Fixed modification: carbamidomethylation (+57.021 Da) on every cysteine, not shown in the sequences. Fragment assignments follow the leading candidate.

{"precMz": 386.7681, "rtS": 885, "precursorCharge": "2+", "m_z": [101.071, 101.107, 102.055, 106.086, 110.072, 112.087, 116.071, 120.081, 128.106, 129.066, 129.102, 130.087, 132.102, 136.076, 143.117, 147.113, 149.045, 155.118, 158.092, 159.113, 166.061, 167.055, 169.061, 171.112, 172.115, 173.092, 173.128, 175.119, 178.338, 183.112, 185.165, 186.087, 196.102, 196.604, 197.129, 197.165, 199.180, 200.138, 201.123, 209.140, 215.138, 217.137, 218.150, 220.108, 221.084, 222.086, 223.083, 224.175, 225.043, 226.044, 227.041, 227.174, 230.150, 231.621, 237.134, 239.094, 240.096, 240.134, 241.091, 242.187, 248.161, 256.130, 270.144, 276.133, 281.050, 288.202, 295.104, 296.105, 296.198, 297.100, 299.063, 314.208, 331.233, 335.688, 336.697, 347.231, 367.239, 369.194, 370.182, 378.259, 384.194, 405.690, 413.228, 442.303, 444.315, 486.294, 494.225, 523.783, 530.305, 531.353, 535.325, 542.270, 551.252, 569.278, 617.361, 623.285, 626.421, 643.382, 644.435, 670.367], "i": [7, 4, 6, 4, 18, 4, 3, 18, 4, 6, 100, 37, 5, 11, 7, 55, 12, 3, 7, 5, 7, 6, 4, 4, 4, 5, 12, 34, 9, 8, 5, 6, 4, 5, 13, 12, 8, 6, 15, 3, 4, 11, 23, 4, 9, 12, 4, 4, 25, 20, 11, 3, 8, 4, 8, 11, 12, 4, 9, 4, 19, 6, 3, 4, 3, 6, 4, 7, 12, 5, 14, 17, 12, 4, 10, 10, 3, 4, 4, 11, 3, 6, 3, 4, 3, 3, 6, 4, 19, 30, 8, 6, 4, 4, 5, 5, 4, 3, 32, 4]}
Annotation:
  147.113 y1 +K
  218.150 y2 +A
  331.233 y3 +L
  444.315 y4 +I
  531.353 y5 +S
  644.435 y6 +L
  242.187 b2 +KL
  442.303 b4 +SI
  626.421 b6 +LA
  129.102 y1-H2O
  130.087 y1-NH3
  200.138 y2-H2O
  201.123 y2-NH3
  314.208 y3-NH3
  224.175 b2-H2O
  101.107 a1
  378.259 prec-NH3 2+
ID: KLSILAK (85%); or KISLLAK (10%)
Mass alone cannot separate the I and L versions.
Modifications: none
Molecular formula: C36H69N9O9
Calculated mass: 771.5218 Da
Share of listed intensity explained: 36%
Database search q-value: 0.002
Neutral mass: 771.522 Da
Stretches of unproven order: none

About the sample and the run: The material is from Vibrio cholerae O1 biovar El Tor str. N16961. The sample: strain: N16961; material: membrane fraction; fraction: gel band 10. Proteins were subjected to digestion with trypsin. Instrument | Orbitrap Fusion Lumos.